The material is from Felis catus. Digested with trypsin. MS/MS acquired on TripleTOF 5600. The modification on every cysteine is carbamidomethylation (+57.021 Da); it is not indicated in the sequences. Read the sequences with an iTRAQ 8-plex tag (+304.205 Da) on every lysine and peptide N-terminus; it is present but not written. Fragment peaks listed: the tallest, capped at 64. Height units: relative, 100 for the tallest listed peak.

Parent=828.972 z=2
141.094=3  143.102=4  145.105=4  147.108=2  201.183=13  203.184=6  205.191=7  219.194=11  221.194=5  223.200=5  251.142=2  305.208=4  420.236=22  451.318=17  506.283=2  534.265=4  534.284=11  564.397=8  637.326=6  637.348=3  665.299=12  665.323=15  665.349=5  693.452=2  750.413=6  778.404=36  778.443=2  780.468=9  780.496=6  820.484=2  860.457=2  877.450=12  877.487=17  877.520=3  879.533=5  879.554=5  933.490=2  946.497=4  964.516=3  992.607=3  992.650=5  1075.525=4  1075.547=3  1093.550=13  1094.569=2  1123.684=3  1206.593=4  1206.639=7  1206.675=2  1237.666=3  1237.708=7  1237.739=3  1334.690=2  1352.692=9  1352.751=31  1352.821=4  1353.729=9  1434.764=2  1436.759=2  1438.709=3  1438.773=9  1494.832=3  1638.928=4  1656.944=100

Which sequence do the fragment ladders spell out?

Given a precursor m/z of 828.972 and a charge of 2+, the neutral mass equals 1655.929 Da.

With water plus a proton (19.018) as the starting point, the y ladder from the C-terminus reads:
y1 451.318: +432.300 = K(+304.21)
y2 564.397: +113.079 = L/I
y3 693.452: +129.055 = E
y4 780.468: +87.016 = S
y5 879.554: +99.086 = V
y7 1123.684: +244.130 = a gap that could be F + P, or L/I + M
y8 1237.708: +114.024 = N
MH+ minus the last y ion: 419.23 = D with the terminal +304.21

b ions read from the N-terminal end; the starting point is a proton (1.007):
b1 420.236: +419.229 = D with the terminal +304.21
b2 534.284: +114.048 = N
b3 665.323: +131.039 = M
b4 778.404: +113.081 = L/I
b5 877.487: +99.083 = V
b6 964.516: +87.029 = S
b7 1093.550: +129.034 = E
b8 1206.639: +113.089 = L/I
From: last b ion; to: whole peptide (MH+ - H2O); difference: 432.29 = K(+304.21)

The matched peptide reads DNMLVSELK and has a calculated mass of 1655.938 Da. The ladders do not distinguish L from I.

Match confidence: near certain, 99%
Peak assignments:
m/z 420.236: b1
m/z 451.318: y1
m/z 506.283: a2
m/z 534.284: b2
m/z 564.397: y2
m/z 637.326: a3
m/z 665.323: b3
m/z 693.452: y3
m/z 750.413: a4
m/z 778.404: b4
m/z 780.468: y4
m/z 860.457: b5-NH3
m/z 877.487: b5
m/z 879.554: y5
m/z 946.497: b6-H2O
m/z 964.516: b6
m/z 1075.547: b7-H2O
m/z 1093.550: b7
m/z 1123.684: y7
m/z 1206.639: b8
m/z 1237.708: y8
m/z 1656.944: prec